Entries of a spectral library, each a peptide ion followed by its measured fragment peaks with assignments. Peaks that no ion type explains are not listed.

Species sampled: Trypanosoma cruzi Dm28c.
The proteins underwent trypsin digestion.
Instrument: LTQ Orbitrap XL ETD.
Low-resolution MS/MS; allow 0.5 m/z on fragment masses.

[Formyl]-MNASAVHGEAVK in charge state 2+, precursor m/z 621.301
256.03:18 "b2-H2O"
274.09:33 "b2"
317.17:22 "a3 or y3"
345.13:45 "b3"
414.14:38 "b4-H2O"
485.14:85 "b5-H2O"
503.26:100 "y5"
504.32:20 "y5 iso1"
640.37:95 "y6"
641.42:28 "y6 iso1"
739.43:82 "y7"
740.51:39 "y7 iso1"
810.42:49 "y8"
811.45:24 "y8 iso1"
897.45:65 "y9"
898.47:31 "y9 iso1"
925.43:12 "b9"
996.48:14 "b10"
1095.51:28 "b11"
Reliability: 85%